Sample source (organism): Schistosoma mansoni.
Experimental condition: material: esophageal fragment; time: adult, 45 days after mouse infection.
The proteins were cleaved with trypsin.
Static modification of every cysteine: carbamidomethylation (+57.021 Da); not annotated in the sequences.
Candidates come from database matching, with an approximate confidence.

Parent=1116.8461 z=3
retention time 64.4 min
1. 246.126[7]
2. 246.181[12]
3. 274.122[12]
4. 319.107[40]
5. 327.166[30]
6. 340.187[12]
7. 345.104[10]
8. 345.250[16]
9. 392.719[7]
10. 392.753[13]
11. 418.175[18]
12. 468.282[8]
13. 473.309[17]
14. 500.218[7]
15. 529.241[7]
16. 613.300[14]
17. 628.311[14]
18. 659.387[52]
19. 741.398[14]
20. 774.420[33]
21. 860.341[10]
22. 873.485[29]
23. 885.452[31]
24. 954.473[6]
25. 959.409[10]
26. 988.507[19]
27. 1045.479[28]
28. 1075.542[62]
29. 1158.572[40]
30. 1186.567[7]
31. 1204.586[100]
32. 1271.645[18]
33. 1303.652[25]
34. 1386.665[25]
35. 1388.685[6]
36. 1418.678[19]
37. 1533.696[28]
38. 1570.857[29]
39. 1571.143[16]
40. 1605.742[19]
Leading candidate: SACVKPEICILDNDEADDVESDVDWQVVK
ID confidence: 0.99
Alternative assignments: n/a
Chemical formula: C141H222N36O54S2
Error: -0.3 ppm
Backbone bonds with an ion: 19 of 28
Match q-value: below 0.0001
Protein match: Putative importin-beta 3 (A0A3Q0KE26)
Position in protein: 632-660
Neutral mass: 3347.516 Da
Order not fixed by the main ion series: S1-C3, K5-I8, N13-A16, V28-K29
Assignments: 1204.586: y10 | 1075.542: y9 | 659.387: y5 | 319.107: b3 | 1158.572: b10 | 774.420: y6 | 885.452: b8 | 873.485: y7 | 1533.696: y13 | 1045.479: b9 | 1303.652: y11 | 1386.665: b12 | 1418.678: y12 | 988.507: y8 | 1271.645: b11 | 418.175: b4 | 473.309: y4 | 345.250: y3 | 613.300: int PEICI | 246.181: y2 | 340.187: int PEI | 274.122: int IC | 345.104: int DND | 468.282: int KPEI | 1186.567: y10-H2O | 246.126: int IC-CO | 500.218: int PEIC | 529.241: b5-NH3